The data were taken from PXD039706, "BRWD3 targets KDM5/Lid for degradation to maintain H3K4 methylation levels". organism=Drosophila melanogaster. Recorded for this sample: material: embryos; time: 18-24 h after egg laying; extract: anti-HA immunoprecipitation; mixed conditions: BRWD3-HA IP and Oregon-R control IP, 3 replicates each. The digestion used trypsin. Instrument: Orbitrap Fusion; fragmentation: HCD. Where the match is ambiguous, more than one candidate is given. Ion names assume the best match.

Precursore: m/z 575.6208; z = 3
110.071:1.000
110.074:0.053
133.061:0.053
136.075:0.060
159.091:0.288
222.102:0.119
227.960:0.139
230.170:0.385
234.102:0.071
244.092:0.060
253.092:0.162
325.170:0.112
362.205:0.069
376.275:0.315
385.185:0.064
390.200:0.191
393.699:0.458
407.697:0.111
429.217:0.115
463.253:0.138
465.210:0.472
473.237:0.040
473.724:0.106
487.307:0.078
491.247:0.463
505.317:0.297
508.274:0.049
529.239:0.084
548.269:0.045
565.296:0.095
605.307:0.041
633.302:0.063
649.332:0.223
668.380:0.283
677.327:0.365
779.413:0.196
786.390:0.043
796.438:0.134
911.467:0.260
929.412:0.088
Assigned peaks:
376.275	y1
505.317	y2
668.380	y3
796.438	y4
911.467	y5
390.200	b1
491.247	b2
677.327	b3
407.697	b4(2+)
929.412	b5
465.210	b5(2+)
529.239	b6(2+)
487.307	y2-H2O
779.413	y4-NH3
473.237	b2-H2O
362.205	a1
463.253	a2
649.332	a3
244.092	internal DQ
253.092	internal HD
110.071	imm(H)
136.075	imm(Y)
159.091	imm(W)
230.170	cleaved tag
Potential peptides:
#1 (+229.16)-C(+57.02)TWHDQYEK(+229.16) (99%)
PTMs: a TMT 6/10/11-plex tag on the N-terminus, carbamidomethylation on C1 and a TMT 6/10/11-plex tag on K9
Error: +0.7 ppm
Explained intensity: 78%
Bonds covered: 8 of 8
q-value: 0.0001
Protein match: Dusky (dy, Q9VYU7)
Organism: Drosophila melanogaster
Observed mass: 1723.841 Da
Residues the ladder does not order: none